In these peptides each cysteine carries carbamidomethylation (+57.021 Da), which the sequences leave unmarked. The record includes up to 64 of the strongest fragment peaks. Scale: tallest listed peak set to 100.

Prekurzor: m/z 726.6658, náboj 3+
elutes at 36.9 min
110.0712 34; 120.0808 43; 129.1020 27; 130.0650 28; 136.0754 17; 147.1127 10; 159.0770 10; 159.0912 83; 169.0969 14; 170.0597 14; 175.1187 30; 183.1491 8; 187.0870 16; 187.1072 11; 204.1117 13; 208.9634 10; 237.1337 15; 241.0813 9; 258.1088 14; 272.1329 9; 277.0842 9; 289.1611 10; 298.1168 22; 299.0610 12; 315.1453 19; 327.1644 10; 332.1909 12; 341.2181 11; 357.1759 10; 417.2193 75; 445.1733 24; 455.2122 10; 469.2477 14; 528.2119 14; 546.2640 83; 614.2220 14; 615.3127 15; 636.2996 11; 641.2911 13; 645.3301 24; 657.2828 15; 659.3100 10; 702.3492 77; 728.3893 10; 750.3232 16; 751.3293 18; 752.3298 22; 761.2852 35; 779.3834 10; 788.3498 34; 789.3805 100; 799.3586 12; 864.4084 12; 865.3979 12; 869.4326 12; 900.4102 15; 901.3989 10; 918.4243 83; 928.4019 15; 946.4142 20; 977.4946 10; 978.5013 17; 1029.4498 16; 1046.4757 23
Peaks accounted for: 789.38 y8, 546.26 y5, 918.42 y9, 159.09 imm. W, 702.35 y7, 417.22 y4, 175.12 y1, 445.17 int. PAEM(+15.99), 645.33 y6, 1046.48 y10, 946.41 b9, 315.15 int. WQ, 1029.45 y10-17, 900.41 y9-18, 928.40 b9-18, 258.11 int. QE, 169.10 int. PA, 799.36 b8-18, 327.16 b4, 289.16 y2, 357.18 int. VEGA, 159.08 b2, 901.40 y9-17, 277.08 int. EM(+15.99), 272.13 y2-17
Call: ASPAEM(+15.99)TLEWQESGVEGANR - high, 99%
Mods: oxidation on M6 | Elemental formula: C90H140N26O35S | Mass error: +2.8 ppm | Matched intensity: 56% | Cleavages seen: 12 of 19 | Order taken from the database: A1-S2, P3-A4, E5-E9, G17-A18

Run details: Protein digestion was performed with trypsin. Instrument: Q Exactive, HCD.